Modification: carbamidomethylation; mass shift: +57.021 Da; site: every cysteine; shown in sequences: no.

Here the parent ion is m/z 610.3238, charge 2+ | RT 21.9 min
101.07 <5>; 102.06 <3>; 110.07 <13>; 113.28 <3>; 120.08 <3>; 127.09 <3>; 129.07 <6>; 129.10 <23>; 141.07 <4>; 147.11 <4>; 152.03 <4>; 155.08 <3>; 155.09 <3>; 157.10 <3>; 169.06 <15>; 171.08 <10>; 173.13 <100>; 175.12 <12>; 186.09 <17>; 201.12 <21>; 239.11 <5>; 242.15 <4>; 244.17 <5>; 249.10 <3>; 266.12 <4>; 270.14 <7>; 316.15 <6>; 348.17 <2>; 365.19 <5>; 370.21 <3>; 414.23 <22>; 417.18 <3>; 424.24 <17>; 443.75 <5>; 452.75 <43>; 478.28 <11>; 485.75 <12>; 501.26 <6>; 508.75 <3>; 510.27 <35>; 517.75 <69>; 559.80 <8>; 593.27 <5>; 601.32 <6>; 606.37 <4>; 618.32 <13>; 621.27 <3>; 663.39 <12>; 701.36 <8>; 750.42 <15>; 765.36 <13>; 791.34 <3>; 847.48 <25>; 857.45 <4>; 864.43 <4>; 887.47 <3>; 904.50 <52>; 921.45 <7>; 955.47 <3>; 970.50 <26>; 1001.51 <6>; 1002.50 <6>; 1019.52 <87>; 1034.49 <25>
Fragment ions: y1 +R = 175.12, y2 +W[+3.9949] = 365.19, y3 +L = 478.28, y4 +K = 606.37, y5 +G = 663.39, y6 +S = 750.42, y7 +P = 847.48, y7 2+ = 424.24, y8 +G = 904.50, y8 2+ = 452.75, y9 +D = 1019.52, y9 2+ = 510.27, y10 2+ +V = 559.80, b2 +TV = 201.12, b3 +D = 316.15, y2-NH3 = 348.17, y8-NH3 = 887.47, y8-H2O 2+ = 443.75, y9-H2O = 1001.51, y9-NH3 = 1002.50, y9-H2O 2+ = 501.26, a2 = 173.13, precursor-H2O 2+ = 601.32, GP-CO internal = 127.09, GP internal = 155.08, PSGK internal = 370.21
Suggested sequence: TVDGPSGKLW[+3.9949]R
Certainty: highly likely, 90%
Modified residues: oxidation to kynurenine on W10 | Explained intensity: 58% | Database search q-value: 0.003 | Species: Homo sapiens

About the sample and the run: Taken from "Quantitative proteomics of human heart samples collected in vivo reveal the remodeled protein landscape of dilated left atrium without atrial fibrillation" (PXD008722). Species: Homo sapiens. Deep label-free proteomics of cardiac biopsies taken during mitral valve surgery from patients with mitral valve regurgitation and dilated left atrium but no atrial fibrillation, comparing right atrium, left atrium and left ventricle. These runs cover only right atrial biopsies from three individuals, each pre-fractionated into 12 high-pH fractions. Experimental condition: material: right atrium biopsy; clinical group: mitral valve regurgitation; fraction: 3. Digested with trypsin. The measurements used Q Exactive as the mass spectrometer and HCD for fragmentation.